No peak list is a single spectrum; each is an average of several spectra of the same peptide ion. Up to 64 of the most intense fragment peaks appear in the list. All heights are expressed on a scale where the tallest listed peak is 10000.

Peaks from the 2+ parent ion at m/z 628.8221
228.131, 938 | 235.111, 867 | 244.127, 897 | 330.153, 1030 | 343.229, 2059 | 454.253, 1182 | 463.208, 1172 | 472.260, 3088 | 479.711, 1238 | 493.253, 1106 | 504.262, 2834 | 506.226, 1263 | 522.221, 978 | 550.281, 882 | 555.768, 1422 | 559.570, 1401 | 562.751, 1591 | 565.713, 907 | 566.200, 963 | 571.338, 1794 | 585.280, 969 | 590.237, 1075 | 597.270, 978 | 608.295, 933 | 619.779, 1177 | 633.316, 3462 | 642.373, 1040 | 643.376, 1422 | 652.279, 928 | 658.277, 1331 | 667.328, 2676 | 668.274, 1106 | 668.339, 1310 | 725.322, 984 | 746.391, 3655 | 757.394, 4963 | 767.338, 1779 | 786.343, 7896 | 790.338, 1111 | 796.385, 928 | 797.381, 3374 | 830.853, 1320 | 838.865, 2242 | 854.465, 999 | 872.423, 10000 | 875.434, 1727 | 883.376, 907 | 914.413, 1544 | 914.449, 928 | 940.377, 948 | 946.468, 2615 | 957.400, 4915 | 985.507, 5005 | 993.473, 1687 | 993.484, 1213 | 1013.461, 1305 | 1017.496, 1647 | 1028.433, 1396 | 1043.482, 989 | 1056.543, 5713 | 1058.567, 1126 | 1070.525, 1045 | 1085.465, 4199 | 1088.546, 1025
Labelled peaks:
872.423 → y8
1056.543 → y10
985.507 → y9
757.394 → y7
343.229 → y3
571.338 → y5
454.253 → y4-H2O
493.253 → y9 2+
668.274 → b7-H2O
642.373 → y6
244.127 → a3
Best hit: EAALDDAVEPVK, probability 0.99
Share of listed intensity explained: 28%
Bond coverage: 7 of 11
Order not shown by the fragments: E1-A2, V8-E9, P10-K12

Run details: Source species: Zea mays. Note that fragmentation was by CID.